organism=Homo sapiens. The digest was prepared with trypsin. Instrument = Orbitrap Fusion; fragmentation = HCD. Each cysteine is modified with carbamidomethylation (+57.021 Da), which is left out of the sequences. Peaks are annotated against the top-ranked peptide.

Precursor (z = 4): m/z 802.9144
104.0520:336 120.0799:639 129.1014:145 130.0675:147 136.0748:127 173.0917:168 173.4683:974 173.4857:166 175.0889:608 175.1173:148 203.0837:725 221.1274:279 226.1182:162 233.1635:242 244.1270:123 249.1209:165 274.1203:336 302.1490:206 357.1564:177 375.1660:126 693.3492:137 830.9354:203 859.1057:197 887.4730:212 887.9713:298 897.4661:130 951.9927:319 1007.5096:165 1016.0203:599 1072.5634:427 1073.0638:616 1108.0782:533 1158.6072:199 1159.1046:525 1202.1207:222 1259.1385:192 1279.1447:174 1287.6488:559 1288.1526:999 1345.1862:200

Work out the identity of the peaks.
175.12 [y1 +R], 693.35 [y11++], 830.94 [y13++ +FK], 887.47 [y14++ +L], 951.99 [y15++ +E], 1016.02 [y16++ +Q], 1072.56 [y17++ +I], 1108.08 [y18++ +A], 1158.61 [y19++ +T], 1202.12 [y20++ +S], 1259.14 [y21++ +N], 1287.65 [y22++ +G], 203.08 [b2 +MA], 274.12 [b3 +A], 375.17 [b4 +T], 1007.51 [y16-NH3++], 1279.14 [y22-NH3++], 357.16 [b4-H2O], 175.09 [a2], 173.09 [int. AT], 221.13 [int. TF-CO], 226.12 [int. AAT-H2O], 244.13 [int. AAT], 249.12 [int. TF], 104.05 [imm M], 120.08 [imm F], 887.97 [y14++ isotope], 1073.06 [y17++ isotope], 1159.10 [y19++ isotope], 1288.15 [y22++ isotope]

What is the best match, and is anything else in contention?
  MAATFIGNSTAIQELFKRISEQFTAMFR (0.99)